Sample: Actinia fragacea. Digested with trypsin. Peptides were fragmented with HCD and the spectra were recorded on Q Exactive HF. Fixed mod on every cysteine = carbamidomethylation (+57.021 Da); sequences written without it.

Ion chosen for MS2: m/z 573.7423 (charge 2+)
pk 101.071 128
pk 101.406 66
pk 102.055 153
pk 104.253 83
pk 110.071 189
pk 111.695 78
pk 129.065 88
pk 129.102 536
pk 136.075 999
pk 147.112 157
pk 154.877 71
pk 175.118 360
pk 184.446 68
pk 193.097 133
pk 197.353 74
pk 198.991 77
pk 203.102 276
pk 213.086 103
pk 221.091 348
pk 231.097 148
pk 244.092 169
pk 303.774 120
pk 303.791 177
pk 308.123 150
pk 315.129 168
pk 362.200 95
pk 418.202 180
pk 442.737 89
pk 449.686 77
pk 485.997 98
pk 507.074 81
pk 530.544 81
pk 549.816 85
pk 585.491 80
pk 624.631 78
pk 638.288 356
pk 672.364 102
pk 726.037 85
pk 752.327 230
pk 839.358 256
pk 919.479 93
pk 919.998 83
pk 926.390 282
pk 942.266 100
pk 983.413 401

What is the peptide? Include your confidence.
YGSSNGYQDR
Estimated confidence: 99%
Alternative assignments: none in contention

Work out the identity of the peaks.
101.071 immonium Q, 136.075 immonium Y, 175.118 y(1), 193.097 a(2), 221.091 b(2), 244.092 internal QD, 308.123 b(3), 418.202 y(3), 638.288 y(5), 752.327 y(6), 839.358 y(7), 926.390 y(8), 983.413 y(9)

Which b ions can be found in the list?
b2 and b3.

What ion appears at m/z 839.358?
The peak at m/z 839.358 is assigned to y(7), which represents the last 7 residues (SNGYQDR), charge 1+.

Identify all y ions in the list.
y1, y3, y5, y6, y7, y8 and y9.